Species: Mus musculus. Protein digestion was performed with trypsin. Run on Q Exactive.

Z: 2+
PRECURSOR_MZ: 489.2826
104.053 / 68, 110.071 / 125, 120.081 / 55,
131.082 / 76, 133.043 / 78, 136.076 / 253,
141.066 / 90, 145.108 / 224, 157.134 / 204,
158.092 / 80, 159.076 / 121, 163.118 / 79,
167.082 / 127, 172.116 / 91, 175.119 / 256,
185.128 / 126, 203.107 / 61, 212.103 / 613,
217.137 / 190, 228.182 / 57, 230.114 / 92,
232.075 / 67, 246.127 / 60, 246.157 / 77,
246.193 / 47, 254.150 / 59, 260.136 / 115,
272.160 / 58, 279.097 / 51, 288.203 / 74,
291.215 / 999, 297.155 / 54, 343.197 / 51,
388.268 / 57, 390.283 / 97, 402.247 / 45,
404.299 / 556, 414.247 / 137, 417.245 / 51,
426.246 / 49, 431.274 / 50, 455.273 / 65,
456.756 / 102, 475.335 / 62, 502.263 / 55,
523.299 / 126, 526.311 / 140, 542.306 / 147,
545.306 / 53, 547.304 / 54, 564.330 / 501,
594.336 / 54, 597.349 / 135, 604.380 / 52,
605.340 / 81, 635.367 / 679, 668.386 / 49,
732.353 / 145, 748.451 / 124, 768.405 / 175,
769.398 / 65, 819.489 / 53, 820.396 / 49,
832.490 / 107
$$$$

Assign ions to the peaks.
291.215: y(1) | 404.299: y(2) | 564.330: y(3) | 635.367: y(4) | 748.451: y(5) | 819.489: y(6) | 159.076: b(2) | 230.114: b(3) | 343.197: b(4) | 547.304: y(3)-NH3 | 141.066: b(2)-H2O | 212.103: b(3)-H2O | 131.082: a(2) | 157.134: AL-CO internal | 185.128: AL internal | 232.075: AC(+57.02) internal | 254.150: SAL-H2O internal | 272.160: SAL internal | 133.043: immonium C(cam) | 145.108: whole tag

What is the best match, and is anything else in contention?
#1 ASALAC(+57.02)LK(+144.10) (prob. 0.99)